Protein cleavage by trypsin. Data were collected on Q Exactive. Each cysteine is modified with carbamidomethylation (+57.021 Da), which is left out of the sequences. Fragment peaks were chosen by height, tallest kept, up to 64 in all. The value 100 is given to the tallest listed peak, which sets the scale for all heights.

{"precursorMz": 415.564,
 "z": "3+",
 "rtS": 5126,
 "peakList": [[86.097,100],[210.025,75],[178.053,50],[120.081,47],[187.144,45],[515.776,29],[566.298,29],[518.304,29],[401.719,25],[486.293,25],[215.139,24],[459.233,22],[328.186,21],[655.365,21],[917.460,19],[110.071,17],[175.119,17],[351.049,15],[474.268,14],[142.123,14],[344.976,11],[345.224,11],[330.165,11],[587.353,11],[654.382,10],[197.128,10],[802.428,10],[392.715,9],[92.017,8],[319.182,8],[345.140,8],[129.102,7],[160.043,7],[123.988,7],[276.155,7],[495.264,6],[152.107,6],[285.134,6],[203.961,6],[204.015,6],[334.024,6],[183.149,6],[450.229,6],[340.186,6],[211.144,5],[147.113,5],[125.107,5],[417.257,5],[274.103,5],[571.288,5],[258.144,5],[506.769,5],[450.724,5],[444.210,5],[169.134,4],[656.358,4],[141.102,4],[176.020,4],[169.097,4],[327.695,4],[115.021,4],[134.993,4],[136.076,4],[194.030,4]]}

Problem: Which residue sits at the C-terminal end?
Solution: The residue is arginine (R).

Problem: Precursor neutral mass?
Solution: Multiplying (m/z − 1.00728) by 3 gives a neutral mass of 1243.670 Da.

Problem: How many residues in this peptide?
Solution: Length: 10 residues.

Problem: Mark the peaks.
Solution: 175.12 (y1), 417.26 (y3), 518.30 (y4), 655.37 (y5), 328.19 (y5²⁺), 802.43 (y6), 401.72 (y6²⁺), 917.46 (y7), 459.23 (y7²⁺), 515.78 (y8²⁺), 566.30 (y9²⁺), 215.14 (b2), 319.18 (y5-H2O²⁺), 392.72 (y6-H2O²⁺), 450.23 (y7-H2O²⁺), 450.72 (y7-NH3²⁺), 506.77 (y8-H2O²⁺), 197.13 (b2-H2O), 187.14 (a2), 285.13 (int. FH), 330.17 (int. TLD), 86.10 (L/I immonium), 110.07 (H immonium), 120.08 (F immonium)

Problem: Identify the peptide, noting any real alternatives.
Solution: LTLDFHTNKR
How sure: secure, 99%

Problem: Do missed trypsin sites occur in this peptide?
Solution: Count: 1. Location: after K9.

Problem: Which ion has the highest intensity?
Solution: The peak at m/z 86.097 is the ion L/I immonium, which here means the immonium ion of leucine or isoleucine.

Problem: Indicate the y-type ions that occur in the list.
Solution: y1, y3, y4, y5, y6, y7, y8 and y9.

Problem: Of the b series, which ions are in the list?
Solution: b2.